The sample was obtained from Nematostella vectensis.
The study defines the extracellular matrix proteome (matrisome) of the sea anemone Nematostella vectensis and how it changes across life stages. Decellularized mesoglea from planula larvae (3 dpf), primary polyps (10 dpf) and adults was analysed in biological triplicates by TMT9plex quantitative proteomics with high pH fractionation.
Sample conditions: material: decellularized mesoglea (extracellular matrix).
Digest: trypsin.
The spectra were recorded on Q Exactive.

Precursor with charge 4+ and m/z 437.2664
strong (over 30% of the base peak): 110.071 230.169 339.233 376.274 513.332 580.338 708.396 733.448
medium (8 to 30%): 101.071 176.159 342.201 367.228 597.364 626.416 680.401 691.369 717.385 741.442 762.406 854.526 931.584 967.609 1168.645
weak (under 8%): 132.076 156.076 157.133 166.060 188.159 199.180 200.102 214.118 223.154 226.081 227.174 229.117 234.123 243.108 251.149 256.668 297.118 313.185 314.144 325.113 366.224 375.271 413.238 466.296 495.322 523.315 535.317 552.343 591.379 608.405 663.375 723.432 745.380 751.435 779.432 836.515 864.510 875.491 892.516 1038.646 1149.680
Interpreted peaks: y1+ +K(tmt) = 376.274; y2+ +H = 513.332; y3+ +L = 626.416; y4+ +D = 741.442; y5+ +L = 854.526; y6+ +L = 967.609; y7+ +A = 1038.646; b1+ +(tmt)-H = 367.228; b2+ +V = 466.296; b3+ +N = 580.338; b4+ +Q = 708.396; b5+ +A = 779.432; b6+ +L = 892.516; y2-H2O+ = 495.322; y3-H2O+ = 608.405; y4-H2O+ = 723.432; y5-H2O+ = 836.515; y8-NH3+ = 1149.680; b4-NH3+ = 691.369; b5-NH3+ = 762.406; b6-NH3+ = 875.491; a1+ = 339.233; a3+ = 552.343; a4+ = 680.401; a5+ = 751.435; internal-LL-CO = 199.180; internal-QA = 200.102; internal-VN = 214.118; internal-LH-CO = 223.154; internal-LL = 227.174; internal-LD = 229.117; internal-NQ = 243.108; internal-LH = 251.149; internal-QAL = 313.185; internal-NQA = 314.144; internal-LLD = 342.201; internal-ALLD = 413.238; imm(Q) = 101.071; imm(H) = 110.071; tag ion = 230.169
ID: (tmt)-HVNQALLDLHK(tmt) [high]
Monoisotopic mass: 1745.0354 Da; Precursor mass error: +0.6 ppm; Matched intensity: 74%; Residues whose order the peaks leave open: none